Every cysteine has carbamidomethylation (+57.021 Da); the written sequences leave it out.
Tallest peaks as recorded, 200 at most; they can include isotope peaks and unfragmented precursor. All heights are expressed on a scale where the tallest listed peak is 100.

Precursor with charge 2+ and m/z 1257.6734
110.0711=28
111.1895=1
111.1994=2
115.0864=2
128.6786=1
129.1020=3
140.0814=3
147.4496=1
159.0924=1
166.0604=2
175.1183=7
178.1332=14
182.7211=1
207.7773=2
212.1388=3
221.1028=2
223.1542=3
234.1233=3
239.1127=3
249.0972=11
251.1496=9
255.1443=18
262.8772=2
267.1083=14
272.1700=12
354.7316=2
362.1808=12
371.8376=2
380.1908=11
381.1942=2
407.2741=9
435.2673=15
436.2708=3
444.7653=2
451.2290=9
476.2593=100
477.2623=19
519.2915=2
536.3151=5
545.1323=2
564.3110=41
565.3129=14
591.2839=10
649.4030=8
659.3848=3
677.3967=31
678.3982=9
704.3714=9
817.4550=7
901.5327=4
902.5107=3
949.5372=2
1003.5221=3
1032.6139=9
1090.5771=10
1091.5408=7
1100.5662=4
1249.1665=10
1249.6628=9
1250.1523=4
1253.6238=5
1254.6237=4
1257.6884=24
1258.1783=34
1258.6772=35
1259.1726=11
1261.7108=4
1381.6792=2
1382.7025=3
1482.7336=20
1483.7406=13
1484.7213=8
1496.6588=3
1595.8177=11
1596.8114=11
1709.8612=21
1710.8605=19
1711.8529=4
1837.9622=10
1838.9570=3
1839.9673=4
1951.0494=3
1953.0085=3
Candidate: LALHELKNLTQYSWLLDGFPR
Confidence: confident, 99%
Mods: none; Theoretical neutral mass: 2513.3431 Da; Mass error: -4.3 ppm; Bonds covered: 16 of 20; Protein: GTP:AMP phosphotransferase AK3, mitochondrial (AK3, Q9UIJ7)
Labelled peaks: 110.07 H immonium, 159.09 W immonium, 175.12 y1, 223.15 int(LH-CO), 239.11 int(HE-CO), 249.10 int(HE-H2O), 251.15 int(LH), 255.14 y2-NH3, 267.11 int(HE), 272.17 y2, 362.18 int(LHE-H2O), 380.19 int(LHE), 381.19 int(LHE) 13C, 407.27 a4, 435.27 b4, 436.27 b4 13C, 451.23 int(ALHE), 476.26 y4, 477.26 y4 13C, 536.32 a5, 564.31 b5, 565.31 b5 13C, 591.28 y5, 649.40 a6, 659.38 b6-H2O, 677.40 b6, 678.40 b6 13C, 704.37 y6, 817.46 y7, 901.53 b8-H2O, 902.51 b8-NH3, 1003.52 y8, 1032.61 b9, 1090.58 y9, 1100.57 y18-NH3 2+, 1249.17 parent-NH3 2+, 1249.66 parent-NH3 2+ 13C, 1253.62 y10, 1254.62 y10 13C, 1261.71 b11, 1381.68 y11, 1482.73 y12, 1483.74 y12 13C, 1595.82 y13, 1596.81 y13 13C, 1709.86 y14, 1710.86 y14 13C, 1711.85 y14 13C2, 1837.96 y15, 1838.96 y15 13C, 1839.97 y15 13C2, 1951.05 y16

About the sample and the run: Taxon: Homo sapiens. Proteins were digested with trypsin. Fragmentation | HCD.